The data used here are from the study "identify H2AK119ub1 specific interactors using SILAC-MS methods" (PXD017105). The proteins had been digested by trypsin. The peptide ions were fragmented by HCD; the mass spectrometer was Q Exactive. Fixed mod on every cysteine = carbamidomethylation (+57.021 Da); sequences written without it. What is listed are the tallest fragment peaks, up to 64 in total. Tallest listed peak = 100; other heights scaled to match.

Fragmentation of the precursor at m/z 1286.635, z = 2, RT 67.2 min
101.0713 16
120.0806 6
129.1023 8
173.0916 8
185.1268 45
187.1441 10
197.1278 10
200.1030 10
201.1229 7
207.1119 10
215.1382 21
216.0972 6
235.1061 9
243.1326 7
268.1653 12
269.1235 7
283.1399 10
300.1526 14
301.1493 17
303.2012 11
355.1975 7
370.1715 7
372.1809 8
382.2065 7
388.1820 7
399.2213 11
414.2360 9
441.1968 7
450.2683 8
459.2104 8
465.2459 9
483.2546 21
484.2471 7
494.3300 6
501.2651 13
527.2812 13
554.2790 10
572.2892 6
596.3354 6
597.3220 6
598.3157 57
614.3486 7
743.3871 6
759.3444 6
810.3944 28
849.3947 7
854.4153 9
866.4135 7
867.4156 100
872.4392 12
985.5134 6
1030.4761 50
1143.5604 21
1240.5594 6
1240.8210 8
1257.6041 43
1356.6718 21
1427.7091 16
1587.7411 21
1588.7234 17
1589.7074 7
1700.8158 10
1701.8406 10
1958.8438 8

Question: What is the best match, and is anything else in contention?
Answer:
1) ITAQSIEELCAVNLYGPDAQVDR[Label:13C(6)15N(4)] | near certain

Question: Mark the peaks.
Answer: 185.1268: y1; 300.1526: y2; 399.2213: y3; 527.2812: y4; 598.3157: y5; 810.3944: y7; 867.4156: y8; 1030.4761: y9; 1143.5604: y10; 1257.6041: y11; 1356.6718: y12; 1427.7091: y13; 1587.7411: y14; 1700.8158: y15; 215.1382: b2; 414.2360: b4; 501.2651: b5; 614.3486: b6; 743.3871: b7; 872.4392: b8; 985.5134: b9; 197.1278: b2-H2O; 268.1653: b3-H2O; 483.2546: b5-H2O; 596.3354: b6-H2O; 597.3220: b6-NH3; 854.4153: b8-H2O; 187.1441: a2; 173.0916: int TA; 200.1030: int AQ; 201.1229: int SI; 216.0972: int QS; 243.1326: int IE; 283.1399: int TAQ-H2O; 301.1493: int TAQ; 388.1820: int TAQS; 101.0713: imm Q

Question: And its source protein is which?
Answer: DNA-dependent protein kinase catalytic subunit (PRKDC, P78527), residues 1423 to 1445.